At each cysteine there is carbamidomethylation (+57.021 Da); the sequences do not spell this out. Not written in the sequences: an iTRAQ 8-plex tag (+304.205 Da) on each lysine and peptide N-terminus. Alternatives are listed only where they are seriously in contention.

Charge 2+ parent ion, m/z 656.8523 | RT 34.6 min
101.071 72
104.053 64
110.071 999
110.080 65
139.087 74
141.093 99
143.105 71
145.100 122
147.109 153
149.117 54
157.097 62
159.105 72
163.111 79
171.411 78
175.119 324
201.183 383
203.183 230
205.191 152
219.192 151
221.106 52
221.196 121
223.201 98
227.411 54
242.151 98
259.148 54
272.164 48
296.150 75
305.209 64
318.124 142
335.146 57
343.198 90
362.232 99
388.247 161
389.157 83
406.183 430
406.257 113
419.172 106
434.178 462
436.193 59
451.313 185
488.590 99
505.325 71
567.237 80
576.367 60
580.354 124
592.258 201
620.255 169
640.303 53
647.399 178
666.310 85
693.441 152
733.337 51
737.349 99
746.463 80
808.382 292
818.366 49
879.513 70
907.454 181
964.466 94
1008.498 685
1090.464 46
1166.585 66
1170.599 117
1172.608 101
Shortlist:
* TVAAVMTCR, confident
PTMs: only the fixed ones
Elemental formula: C47[13C]7H97N16[15N]O16S2
Error: -3.5 ppm
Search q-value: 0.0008
Observed mass: 1311.690 Da
Fragment annotation: 175.119 (y1), 808.382 (y7), 907.454 (y8), 647.399 (b4), 318.124 (y2-17), 406.257 (b1), 419.172 (y3-17), 737.349 (y6), 242.151 (int. VAA), 666.310 (y5), 746.463 (b5), 567.237 (y4), 505.325 (b2), 104.053 (imm M), 576.367 (b3), 436.193 (y3), 335.146 (y2)

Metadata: Organism of origin: Capra hircus. Conditions of this sample: strain: Anhui white goat; material: ovary; itraq mix: prepubertal and pubertal ovaries. Protease: trypsin. Acquired on Q Exactive HF.